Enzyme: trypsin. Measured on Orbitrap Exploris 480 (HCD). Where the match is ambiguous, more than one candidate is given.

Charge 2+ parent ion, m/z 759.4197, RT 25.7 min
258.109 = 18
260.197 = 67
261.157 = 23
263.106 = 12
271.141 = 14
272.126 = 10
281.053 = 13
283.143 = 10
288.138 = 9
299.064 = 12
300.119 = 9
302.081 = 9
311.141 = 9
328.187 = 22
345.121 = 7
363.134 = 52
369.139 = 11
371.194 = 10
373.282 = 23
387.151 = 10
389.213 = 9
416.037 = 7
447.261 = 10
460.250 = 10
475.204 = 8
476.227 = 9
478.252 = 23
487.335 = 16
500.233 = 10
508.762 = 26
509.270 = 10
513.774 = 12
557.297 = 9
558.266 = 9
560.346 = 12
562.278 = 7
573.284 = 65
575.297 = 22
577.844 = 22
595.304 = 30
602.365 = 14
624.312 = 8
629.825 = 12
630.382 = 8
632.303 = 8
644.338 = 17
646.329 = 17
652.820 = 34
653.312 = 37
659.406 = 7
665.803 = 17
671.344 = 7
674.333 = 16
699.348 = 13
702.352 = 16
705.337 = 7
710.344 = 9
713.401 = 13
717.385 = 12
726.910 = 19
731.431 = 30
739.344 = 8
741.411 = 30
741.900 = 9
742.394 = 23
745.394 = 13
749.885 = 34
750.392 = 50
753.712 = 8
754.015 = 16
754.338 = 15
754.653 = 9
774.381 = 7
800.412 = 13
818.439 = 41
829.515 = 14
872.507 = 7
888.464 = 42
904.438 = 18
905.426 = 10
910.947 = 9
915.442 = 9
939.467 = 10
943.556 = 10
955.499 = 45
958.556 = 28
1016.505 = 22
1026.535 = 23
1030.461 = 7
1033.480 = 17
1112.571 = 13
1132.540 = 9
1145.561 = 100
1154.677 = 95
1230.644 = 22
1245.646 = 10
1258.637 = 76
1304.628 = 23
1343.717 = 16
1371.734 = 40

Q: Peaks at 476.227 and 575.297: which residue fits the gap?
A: Subtraction gives 99.070, which matches the residue mass of valine (V) (99.068).

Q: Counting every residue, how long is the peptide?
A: The peptide is 13 residues long.

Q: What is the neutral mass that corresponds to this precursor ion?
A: 1516.825 Da, obtained as 2 × (m/z − 1.00728).

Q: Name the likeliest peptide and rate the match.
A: GFRDVALEQEILK
Match confidence: 99%

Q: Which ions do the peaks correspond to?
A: y2 at 260.20 | EQE-H2O internal at 369.14 | LEQ internal at 371.19 | y3 at 373.28 | EQE internal at 387.15 | b4 at 476.23 | LEQE internal at 500.23 | b9++ at 508.76 | b5-NH3 at 558.27 | b10++ at 573.28 | b5 at 575.30 | b11++ at 629.83 | y5 at 630.38 | b6 at 646.33 | b7-H2O at 741.41 | b7-NH3 at 742.39 | y7 at 872.51 | b8 at 888.46 | y8 at 943.56 | b9 at 1016.51 | b10 at 1145.56 | a11 at 1230.64 | b11 at 1258.64 | b12 at 1371.73

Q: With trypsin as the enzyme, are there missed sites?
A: 1: after R3.

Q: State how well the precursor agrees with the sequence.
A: Calculation gives m/z 759.4197, hence an error of -0.1 ppm.

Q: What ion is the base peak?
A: m/z 1145.561 is due to b10, that is, the first 10 residues (GFRDVALEQE), charge 1+.